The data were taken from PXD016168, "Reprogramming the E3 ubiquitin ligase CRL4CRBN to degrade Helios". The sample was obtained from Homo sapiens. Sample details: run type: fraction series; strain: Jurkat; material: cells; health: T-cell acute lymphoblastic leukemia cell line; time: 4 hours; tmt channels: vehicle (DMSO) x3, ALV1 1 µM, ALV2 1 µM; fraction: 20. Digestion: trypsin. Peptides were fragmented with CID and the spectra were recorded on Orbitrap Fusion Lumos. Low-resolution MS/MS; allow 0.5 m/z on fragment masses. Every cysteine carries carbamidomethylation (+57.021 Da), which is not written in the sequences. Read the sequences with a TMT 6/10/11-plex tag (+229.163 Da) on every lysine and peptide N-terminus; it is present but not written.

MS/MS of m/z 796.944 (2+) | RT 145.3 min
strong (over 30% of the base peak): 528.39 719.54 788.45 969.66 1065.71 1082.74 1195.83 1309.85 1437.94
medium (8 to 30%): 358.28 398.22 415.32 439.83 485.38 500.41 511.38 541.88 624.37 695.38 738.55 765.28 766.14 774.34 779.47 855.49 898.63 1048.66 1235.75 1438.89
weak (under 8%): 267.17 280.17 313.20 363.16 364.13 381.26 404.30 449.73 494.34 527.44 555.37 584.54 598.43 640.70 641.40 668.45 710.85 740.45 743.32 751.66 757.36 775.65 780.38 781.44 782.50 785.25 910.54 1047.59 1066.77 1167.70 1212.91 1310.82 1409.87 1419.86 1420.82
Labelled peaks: y3 +NQH at 398.22 | y5 +LI at 624.37 | y6 +A at 695.38 | y7 +C at 855.49 | y9 +PL at 1065.71 | y11 +GI at 1235.75 | b1 +Q at 358.28 | b2 +G at 415.32 | b3 +I at 528.39 | b5 +PL at 738.55 | b6 +C at 898.63 | b7 +A at 969.66 | b8 +L at 1082.74 | b9 +I at 1195.83 | b10 +N at 1309.85 | b11 +Q at 1437.94 | y2-NH3 at 267.17 | y3-NH3 at 381.26 | y4-NH3 at 494.34 | y9-NH3 at 1048.66 | b11-H2O at 1419.86 | a3 at 500.41 | a11 at 1409.87 | y4 or b3-NH3 at 511.38 | y9 13C at 1066.77 | b10 13C at 1310.82 | b11 13C at 1438.89
Top hit: QGIPLCALINQH - almost certain, 99%
Molecular formula: C67[13C]4H118N19[15N]O19S; Bonds covered: 10 of 11; Protein: Phosducin-like protein 3 (PDCL3, Q9H2J4); Order taken from the database: P4-L5